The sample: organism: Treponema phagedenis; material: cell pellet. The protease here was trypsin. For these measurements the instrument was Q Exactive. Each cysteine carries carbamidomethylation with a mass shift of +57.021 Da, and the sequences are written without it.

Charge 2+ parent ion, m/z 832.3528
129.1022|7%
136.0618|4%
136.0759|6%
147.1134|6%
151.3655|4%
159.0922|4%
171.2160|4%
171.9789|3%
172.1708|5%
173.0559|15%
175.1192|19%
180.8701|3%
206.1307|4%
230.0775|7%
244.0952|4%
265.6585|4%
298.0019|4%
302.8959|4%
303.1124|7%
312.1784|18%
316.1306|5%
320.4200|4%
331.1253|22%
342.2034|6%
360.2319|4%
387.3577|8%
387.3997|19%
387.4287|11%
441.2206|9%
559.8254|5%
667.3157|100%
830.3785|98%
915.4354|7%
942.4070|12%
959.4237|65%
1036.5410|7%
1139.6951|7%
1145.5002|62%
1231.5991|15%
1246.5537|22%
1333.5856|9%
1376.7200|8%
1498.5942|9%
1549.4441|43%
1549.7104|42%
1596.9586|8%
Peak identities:
175.1192: y1 +R
312.1784: y2 +H
441.2206: y3 +E
667.3157: y5 +PE
830.3785: y6 +Y
959.4237: y7 +E
1145.5002: y8 +W
1246.5537: y9 +T
1333.5856: y10 +S
173.0559: b1 +(carb)-E
230.0775: b2 +G
331.1253: b3 +T
316.1306: internal WE
136.0759: imm(Y)
159.0922: imm(W)
Sequences that fit: {"(carb)-EGTSTWEYPEEHR": "probable, 90%"}
Elemental formula: C71H98N20O27
Theoretical neutral mass: 1662.6910 Da
Matched intensity: 62%
Bonds covered: 11 of 12
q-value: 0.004
Neutral mass: 1662.691 Da
Residues the ladder does not order: P9-E10